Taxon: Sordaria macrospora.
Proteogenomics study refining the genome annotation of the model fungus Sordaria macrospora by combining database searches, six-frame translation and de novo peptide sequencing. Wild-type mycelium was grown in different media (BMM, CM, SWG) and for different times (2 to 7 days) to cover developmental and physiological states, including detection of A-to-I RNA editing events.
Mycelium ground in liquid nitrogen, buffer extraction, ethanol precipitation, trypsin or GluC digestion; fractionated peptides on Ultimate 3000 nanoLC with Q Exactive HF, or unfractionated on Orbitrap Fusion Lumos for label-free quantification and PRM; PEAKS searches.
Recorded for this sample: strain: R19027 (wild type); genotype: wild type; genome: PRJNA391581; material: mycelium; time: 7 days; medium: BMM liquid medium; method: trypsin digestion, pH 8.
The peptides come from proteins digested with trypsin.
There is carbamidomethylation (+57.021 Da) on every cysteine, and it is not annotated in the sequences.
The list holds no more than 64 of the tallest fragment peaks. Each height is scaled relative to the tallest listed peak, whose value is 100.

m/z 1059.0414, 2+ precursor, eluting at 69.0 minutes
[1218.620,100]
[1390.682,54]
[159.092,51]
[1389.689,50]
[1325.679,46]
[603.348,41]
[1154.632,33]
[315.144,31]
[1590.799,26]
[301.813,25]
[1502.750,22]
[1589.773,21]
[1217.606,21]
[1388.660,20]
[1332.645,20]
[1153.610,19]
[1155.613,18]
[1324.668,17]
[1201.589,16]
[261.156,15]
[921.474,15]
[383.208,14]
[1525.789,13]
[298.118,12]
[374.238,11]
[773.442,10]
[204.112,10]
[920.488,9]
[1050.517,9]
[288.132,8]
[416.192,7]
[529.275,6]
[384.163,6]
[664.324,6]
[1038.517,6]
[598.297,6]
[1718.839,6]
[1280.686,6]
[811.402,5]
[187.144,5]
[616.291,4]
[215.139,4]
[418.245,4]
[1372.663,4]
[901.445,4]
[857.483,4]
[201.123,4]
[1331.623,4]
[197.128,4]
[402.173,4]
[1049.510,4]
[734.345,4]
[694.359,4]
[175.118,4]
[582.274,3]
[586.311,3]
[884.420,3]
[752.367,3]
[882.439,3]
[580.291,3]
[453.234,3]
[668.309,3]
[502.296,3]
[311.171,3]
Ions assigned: y2 = 261.156, y3 = 374.238, y4 = 502.296, y5 = 603.348, y7 = 773.442, y8 = 920.488, y9 = 1049.510, y11 = 1217.606, y13 = 1388.660, b2 = 215.139, b4 = 529.275, y5-NH3 = 586.311, y11-CH4SO = 1153.610, b2-H2O = 197.128, b3-H2O = 383.208, b5-H2O = 598.297, b8-H2O = 882.439, a2 = 187.144, precursor-NH3++ = 1050.517, internal-WQS-H2O = 384.163, internal-WQS = 402.173, internal-TWQ = 416.192, imm(W) = 159.092
Match: LTWQSIGNPAEM[Oxidation]GITQLNK
Estimated confidence: near certain, 99%
PTMs: oxidation on M12
Elemental formula: C92H149N25O30S
Precursor mass error: +2.8 ppm
Share of listed intensity explained: 31%
Organism: Sordaria macrospora
Order taken from the database: L1-T2, W3-Q4, S5-I6, G7-N8, P9-A10, G13-I14, N18-K19